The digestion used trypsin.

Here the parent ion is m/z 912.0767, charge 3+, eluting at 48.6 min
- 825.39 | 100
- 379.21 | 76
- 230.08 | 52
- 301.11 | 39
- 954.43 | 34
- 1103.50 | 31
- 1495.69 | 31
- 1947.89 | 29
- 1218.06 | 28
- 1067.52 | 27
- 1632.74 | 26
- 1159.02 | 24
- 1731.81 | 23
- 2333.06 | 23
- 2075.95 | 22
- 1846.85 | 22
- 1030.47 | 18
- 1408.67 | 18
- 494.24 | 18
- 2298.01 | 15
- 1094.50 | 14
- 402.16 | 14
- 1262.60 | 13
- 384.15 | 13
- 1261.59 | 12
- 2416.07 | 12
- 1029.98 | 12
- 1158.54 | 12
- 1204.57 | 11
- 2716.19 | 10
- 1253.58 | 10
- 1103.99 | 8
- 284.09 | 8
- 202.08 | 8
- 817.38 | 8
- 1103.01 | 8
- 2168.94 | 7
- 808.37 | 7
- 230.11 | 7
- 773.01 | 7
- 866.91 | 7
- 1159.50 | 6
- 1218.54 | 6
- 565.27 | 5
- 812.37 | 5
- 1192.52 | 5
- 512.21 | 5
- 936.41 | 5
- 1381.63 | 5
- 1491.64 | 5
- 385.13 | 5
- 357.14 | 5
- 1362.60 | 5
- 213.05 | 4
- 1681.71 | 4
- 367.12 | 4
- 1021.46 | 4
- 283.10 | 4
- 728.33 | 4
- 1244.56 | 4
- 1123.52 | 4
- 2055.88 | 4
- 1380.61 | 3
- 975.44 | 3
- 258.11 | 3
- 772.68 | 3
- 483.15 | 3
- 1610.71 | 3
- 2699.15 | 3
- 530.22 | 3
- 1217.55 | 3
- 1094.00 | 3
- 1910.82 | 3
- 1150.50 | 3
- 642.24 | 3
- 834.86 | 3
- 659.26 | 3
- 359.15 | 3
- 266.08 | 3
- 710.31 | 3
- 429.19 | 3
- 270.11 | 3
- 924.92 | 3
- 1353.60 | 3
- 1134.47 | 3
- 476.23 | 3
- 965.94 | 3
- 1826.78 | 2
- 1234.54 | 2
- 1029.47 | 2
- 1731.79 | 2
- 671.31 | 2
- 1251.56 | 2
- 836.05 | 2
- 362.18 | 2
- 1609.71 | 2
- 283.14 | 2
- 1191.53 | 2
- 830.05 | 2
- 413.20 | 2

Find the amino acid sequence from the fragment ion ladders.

Neutral mass 2733.208 Da (precursor m/z 912.0767, 3+).

y series, C-terminal end first, starting from the mass of water plus a proton (19.018):
y ion 379.21: +360.19 = a gap, not read here
y ion 494.24: +115.03 = D
y ion 565.27: +71.03 = A
y ion 728.33: +163.06 = Y
y ion 825.39: +97.06 = P
y ion 954.43: +129.04 = E
y ion 1067.52: +113.09 = L/I
y ion 1204.57: +137.05 = H
y ion 1261.59: +57.02 = G
y ion 1408.67: +147.08 = F
y ion 1495.69: +87.02 = S
y ion 1632.74: +137.05 = H
y ion 1731.81: +99.07 = V
y ion 1846.85: +115.04 = D
y ion 1947.89: +101.04 = T
y ion 2075.95: +128.06 = Q
y ion 2333.06: +257.11 = a gap that may be A + W, or E + Q (this step gives no order)
Step from the last y ion to MH+: 401.16 = a gap, not read here

b series | from N-terminus | start H+ (1.007):
b2 230.08: +229.07 = a gap that may be D + N (this step gives no order)
b3 301.11: +71.03 = A
b4 402.16: +101.05 = T
b5 530.22: +128.06 = Q
b6 659.26: +129.04 = E

These steps get as far as [229.07 Da]ATQEQTDVHSFGHLEPYAD[360.19 Da], leaving the gaps open. Any L could be I.

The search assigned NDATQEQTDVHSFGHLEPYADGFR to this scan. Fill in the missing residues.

ND weighs 229.070, for the gap of 229.07.
GFR weighs 360.191, for the gap of 360.19.
The peptide's calculated mass is 2733.206 Da.

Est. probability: 0.99
Peak assignments: 379.21 (y3); 494.24 (y4); 565.27 (y5); 283.14 (y5^2+); 728.33 (y6); 825.39 (y7); 413.20 (y7^2+); 954.43 (y8); 1067.52 (y9); 1204.57 (y10); 1261.59 (y11); 1408.67 (y12); 1495.69 (y13); 1632.74 (y14); 1731.81 (y15); 1846.85 (y16); 1947.89 (y17); 2075.95 (y18); 1103.01 (y19^2+); 2333.06 (y20); 1217.55 (y21^2+); 230.08 (b2); 301.11 (b3); 402.16 (b4); 530.22 (b5); 659.26 (b6); 362.18 (y3-NH3); 476.23 (y4-H2O); 808.37 (y7-NH3); 936.41 (y8-H2O); 1244.56 (y11-NH3); 965.94 (y17-NH3^2+); 1029.47 (y18-H2O^2+); 1029.98 (y18-NH3^2+); 1094.00 (y19-H2O^2+); 1094.50 (y19-NH3^2+); 1158.54 (y20-NH3^2+); 2416.07 (y21-H2O); 213.05 (b2-NH3); 283.10 (b3-H2O); 284.09 (b3-NH3); 384.15 (b4-H2O); 385.13 (b4-NH3); 512.21 (b5-H2O); 642.24 (b6-NH3); 202.08 (a2); 230.11 (int. TQ); 258.11 (int. QE); 359.15 (int. TQE); 429.19 (int. HSFG); 1262.60 (y11 M+1)